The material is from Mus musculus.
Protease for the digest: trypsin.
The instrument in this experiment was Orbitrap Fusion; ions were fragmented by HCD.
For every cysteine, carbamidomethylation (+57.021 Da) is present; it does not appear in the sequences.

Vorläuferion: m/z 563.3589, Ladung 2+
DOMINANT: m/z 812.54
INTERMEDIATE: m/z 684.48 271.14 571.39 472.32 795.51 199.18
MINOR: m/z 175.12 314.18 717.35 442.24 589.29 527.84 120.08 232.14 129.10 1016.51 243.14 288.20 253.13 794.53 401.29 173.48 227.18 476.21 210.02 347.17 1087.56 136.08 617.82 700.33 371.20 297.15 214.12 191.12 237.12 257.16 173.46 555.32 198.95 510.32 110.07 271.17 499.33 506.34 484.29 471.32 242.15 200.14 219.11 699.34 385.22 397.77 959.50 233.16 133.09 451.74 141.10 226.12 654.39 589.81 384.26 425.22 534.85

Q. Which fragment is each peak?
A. 175.12 [y1]; 288.20 [y2]; 401.29 [y3]; 472.32 [y4]; 571.39 [y5]; 684.48 [y6]; 812.54 [y7]; 527.84 [y8++]; 314.18 [b2]; 442.24 [b3]; 555.32 [b4]; 654.39 [b5]; 271.17 [y2-NH3]; 384.26 [y3-NH3]; 795.51 [y7-NH3]; 297.15 [b2-NH3]; 425.22 [b3-NH3]; 199.18 [internal-LL-CO]; 227.18 [internal-LL]; 242.15 [internal-QL]; 371.20 [internal-K[+114.0429]Q]; 484.29 [internal-K[+114.0429]QL]

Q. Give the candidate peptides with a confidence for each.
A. {"AK[+114.0429]QLVALLR": "very strong"}

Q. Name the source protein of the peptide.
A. Epsin-1 (Epn1, Q80VP1), residues 127 to 135.

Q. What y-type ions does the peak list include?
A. y1, y2, y3, y4, y5, y6, y7 and y8.

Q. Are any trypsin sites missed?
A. Zero.